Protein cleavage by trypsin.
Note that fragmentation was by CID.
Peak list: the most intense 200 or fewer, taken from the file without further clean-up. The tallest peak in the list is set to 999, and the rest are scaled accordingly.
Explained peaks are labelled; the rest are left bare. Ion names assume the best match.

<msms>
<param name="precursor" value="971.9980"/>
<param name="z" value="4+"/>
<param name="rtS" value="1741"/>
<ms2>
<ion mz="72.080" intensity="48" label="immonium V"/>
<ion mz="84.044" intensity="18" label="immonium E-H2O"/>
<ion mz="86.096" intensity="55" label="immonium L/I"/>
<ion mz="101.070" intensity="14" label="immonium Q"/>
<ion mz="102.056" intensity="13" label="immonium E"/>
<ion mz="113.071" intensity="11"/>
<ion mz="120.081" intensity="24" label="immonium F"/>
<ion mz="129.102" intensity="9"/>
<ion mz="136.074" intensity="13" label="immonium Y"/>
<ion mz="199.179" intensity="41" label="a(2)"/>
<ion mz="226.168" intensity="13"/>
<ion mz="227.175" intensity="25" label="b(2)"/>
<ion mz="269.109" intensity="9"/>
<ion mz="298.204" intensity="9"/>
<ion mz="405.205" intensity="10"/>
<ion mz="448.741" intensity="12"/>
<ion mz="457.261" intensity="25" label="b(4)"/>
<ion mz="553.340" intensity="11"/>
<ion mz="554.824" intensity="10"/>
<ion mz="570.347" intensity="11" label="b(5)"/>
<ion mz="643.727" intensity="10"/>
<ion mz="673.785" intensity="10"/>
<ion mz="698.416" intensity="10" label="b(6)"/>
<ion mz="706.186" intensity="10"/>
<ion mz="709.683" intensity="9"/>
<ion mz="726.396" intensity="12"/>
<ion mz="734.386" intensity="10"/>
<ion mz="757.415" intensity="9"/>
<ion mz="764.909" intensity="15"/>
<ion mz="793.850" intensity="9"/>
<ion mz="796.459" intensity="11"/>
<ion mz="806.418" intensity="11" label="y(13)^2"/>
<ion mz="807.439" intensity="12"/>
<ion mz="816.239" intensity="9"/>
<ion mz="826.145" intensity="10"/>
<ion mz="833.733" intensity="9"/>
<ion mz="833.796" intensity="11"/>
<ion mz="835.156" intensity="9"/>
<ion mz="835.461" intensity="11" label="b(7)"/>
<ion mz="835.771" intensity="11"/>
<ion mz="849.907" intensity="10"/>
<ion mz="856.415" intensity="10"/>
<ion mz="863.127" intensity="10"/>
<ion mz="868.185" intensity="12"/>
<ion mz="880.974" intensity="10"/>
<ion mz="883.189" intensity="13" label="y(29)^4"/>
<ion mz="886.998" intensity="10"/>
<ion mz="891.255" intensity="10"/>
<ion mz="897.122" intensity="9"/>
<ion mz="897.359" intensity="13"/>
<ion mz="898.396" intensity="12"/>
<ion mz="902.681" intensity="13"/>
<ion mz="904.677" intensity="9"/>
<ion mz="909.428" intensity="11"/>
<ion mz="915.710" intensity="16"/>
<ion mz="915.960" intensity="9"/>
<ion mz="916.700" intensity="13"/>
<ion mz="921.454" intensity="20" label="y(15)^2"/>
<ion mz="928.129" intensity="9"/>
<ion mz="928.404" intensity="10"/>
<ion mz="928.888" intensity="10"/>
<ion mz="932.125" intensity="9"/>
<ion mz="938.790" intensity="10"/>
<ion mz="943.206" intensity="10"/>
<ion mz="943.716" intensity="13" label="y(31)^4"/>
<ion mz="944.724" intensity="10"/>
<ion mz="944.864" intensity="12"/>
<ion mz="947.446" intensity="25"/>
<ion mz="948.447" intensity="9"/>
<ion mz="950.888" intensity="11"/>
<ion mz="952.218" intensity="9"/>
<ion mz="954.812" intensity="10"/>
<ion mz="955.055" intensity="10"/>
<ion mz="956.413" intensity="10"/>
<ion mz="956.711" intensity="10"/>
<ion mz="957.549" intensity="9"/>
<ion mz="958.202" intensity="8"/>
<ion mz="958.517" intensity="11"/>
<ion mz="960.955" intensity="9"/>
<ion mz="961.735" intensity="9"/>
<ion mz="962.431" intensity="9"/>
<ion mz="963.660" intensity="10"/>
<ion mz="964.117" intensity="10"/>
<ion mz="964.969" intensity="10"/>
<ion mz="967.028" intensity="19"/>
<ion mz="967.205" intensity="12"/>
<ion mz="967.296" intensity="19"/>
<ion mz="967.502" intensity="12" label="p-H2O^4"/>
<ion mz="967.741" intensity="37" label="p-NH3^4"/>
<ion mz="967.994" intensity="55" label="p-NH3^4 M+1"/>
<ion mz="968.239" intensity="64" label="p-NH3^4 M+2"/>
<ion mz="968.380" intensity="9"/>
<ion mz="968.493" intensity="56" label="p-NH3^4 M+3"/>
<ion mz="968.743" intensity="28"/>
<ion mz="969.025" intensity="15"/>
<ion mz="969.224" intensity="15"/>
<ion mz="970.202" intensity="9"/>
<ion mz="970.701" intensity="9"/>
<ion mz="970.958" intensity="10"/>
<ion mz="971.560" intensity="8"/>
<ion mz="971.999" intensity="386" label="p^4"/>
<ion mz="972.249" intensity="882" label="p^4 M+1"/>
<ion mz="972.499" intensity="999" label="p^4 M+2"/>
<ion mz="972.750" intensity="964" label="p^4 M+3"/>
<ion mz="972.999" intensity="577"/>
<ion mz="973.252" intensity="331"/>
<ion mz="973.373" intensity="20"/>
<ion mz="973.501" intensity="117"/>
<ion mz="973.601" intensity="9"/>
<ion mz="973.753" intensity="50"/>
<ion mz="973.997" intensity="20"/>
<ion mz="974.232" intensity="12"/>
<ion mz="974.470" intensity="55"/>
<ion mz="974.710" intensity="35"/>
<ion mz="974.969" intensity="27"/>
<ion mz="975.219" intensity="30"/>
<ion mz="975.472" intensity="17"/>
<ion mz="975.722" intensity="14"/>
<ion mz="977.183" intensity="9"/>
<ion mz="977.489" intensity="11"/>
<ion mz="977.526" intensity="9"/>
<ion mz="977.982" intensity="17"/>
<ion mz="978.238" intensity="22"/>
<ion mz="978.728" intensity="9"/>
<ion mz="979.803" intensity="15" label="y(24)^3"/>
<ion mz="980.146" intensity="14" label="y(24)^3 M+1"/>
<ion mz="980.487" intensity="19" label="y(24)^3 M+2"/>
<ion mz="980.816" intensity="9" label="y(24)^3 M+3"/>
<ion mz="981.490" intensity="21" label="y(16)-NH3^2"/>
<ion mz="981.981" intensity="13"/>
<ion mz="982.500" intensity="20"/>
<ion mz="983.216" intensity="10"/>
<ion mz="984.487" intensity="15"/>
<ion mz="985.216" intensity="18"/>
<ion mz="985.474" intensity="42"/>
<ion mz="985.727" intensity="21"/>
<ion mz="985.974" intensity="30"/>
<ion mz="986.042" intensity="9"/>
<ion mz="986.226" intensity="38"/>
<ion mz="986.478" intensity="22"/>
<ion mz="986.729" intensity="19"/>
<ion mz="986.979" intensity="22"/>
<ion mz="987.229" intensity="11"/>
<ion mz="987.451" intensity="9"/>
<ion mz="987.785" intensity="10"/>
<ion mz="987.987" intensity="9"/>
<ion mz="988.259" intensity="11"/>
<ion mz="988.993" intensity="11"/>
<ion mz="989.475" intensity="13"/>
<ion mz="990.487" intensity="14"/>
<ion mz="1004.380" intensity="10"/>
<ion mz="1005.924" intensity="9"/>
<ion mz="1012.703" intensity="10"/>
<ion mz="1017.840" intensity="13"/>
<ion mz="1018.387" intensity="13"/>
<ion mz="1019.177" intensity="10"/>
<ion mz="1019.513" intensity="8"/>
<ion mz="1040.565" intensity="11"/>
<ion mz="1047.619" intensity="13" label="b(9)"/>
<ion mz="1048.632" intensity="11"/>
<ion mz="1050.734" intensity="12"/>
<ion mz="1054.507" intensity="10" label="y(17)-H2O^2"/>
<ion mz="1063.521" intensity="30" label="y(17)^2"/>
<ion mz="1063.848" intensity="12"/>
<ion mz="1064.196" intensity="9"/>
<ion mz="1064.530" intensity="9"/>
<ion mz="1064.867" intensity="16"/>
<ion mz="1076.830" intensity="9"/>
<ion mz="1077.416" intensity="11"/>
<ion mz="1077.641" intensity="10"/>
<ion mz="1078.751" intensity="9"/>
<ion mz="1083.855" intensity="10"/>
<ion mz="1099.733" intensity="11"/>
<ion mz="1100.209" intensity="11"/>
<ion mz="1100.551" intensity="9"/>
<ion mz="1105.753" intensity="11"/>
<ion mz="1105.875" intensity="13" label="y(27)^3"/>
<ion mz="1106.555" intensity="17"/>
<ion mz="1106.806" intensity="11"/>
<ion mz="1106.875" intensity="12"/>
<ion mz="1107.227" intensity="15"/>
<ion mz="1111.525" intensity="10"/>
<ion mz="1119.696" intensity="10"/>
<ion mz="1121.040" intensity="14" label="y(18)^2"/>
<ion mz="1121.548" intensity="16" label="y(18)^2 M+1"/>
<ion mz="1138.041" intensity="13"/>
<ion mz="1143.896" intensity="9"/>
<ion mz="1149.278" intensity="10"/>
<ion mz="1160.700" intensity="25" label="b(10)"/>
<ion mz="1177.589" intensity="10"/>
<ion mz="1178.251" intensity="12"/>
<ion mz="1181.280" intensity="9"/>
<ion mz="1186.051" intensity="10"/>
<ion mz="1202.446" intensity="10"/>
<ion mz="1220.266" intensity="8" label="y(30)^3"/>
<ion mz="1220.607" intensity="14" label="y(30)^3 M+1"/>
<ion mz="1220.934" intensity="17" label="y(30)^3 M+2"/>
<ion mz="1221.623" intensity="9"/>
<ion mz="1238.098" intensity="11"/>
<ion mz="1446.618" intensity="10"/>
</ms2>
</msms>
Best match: IIETLQHIVLNNQQDFHDDVSYRFLEVVQLCR [0.90]
Modifications: none
Chemical formula: C173H270N48O52S
Calculated monoisotopic mass: 3883.9679 Da
Mass error: -1.3 ppm
Bonds covered: 14 of 31
Precursor neutral mass: 3883.963 Da
Residues the ladder does not order: N11-Q14, F16-H17, V20-R32